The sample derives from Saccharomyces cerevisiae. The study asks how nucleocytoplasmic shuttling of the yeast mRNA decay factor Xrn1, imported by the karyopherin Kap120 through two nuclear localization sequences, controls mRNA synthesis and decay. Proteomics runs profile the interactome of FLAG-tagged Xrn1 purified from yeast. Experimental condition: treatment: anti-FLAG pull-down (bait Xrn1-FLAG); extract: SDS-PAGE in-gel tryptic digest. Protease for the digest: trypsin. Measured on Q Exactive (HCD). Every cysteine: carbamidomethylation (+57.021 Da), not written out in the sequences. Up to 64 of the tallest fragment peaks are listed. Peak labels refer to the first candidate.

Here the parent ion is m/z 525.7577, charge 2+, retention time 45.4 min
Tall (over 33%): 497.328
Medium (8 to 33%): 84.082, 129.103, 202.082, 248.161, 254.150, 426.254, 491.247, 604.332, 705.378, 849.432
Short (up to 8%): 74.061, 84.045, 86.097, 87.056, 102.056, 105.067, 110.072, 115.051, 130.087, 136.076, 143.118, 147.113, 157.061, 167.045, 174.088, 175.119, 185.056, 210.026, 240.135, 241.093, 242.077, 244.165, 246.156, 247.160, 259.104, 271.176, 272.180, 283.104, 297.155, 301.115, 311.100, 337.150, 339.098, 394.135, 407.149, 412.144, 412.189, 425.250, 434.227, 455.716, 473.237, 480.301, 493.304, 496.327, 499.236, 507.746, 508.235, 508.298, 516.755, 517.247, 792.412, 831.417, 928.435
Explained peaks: {"147.113": "y1 +K", "248.161": "y2 +T", "434.227": "y4 +GE", "491.247": "y5 +G", "604.332": "y6 +I", "705.378": "y7 +T", "792.412": "y8 +S", "849.432": "y9 +G", "202.082": "b2 +SN", "259.104": "b3 +G", "129.103": "y1-H2O", "130.087": "y1-NH3", "473.237": "y5-H2O", "831.417": "y9-H2O", "185.056": "b2-NH3", "241.093": "b3-H2O", "242.077": "b3-NH3", "174.088": "a2", "516.755": "precursor-H2O++", "517.247": "precursor-NH3++", "74.061": "immonium T", "84.045": "immonium E-H2O", "84.082": "immonium K-NH3", "86.097": "immonium L/I", "87.056": "immonium N", "102.056": "immonium E"}
Rank 1: SNGSTIGGETK
Confidence: high
Theoretical neutral mass: 1049.4989 Da | Source protein: 5'-3' exoribonuclease 1 (XRN1, P22147) | Residues: 1480-1490 | Species: Saccharomyces cerevisiae